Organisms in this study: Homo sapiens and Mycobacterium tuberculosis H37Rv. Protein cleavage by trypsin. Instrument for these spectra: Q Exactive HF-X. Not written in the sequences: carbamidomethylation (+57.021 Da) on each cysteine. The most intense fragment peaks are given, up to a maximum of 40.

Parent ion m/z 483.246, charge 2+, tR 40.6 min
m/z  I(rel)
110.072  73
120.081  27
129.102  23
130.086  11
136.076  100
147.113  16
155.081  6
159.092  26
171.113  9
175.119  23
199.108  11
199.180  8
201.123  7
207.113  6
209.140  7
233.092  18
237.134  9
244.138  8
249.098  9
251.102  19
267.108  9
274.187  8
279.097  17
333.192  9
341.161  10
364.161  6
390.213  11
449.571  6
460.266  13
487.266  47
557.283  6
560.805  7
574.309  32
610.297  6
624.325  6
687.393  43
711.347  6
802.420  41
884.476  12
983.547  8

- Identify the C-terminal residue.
  It is arginine (R).

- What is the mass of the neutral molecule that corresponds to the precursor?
  964.477 Da, i.e. (m/z − 1.00728) × 2.

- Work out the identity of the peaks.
  175.119 y1, 274.187 y2, 460.266 y3, 574.309 y4, 687.393 y5, 802.420 y6, 279.097 b2, 557.283 y4-NH3, 251.102 a2, 136.076 imm Y, 159.092 imm W

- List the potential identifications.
  #1 YDINWVR (secure, 99%)